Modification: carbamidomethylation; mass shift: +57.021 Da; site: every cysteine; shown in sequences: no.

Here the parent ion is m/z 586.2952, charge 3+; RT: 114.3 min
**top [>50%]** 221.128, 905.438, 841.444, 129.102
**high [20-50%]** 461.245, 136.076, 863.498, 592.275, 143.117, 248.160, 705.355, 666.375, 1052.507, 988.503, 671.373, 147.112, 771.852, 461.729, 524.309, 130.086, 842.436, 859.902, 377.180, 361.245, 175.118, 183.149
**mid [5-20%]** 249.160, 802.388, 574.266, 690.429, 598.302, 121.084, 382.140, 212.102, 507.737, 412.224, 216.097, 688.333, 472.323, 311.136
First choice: TFQTNIFSM(+15.99)FYLTK
P(correct): 99%
PTMs: oxidation on M9 | Theoretical neutral mass: 1755.8542 Da | Matched intensity: 59% | Bonds covered: 9 of 13 | Protein match: Oxidoreductase (BATR1942_02850, A0ABM5LUI0) | Residues whose order the peaks leave open: T1-Q3, T4-N5, S8-M9
Labelled peaks:
mz,ion
221.128,a2
905.438,y7
841.444,y7-CH4SO
129.102,y1-H2O
136.076,imm Y
592.275,b5
248.160,y2
705.355,b6
1052.507,y8
671.373,y5
147.112,y1
524.309,y4
130.086,y1-NH3
377.180,b3
361.245,y3
574.266,b5-H2O
382.140,int(FSM(+15.99))
216.097,int(TN)
688.333,b6-NH3
311.136,int(FY)

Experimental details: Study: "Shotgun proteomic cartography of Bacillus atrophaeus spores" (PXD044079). The sample under study is from Bacillus atrophaeus ATCC 9372. The sample: strain: ATCC 9372; material: spores; extract: SDS-PAGE single band, trypsin digest. Digestion was done with trypsin. Data acquired on Q Exactive HF.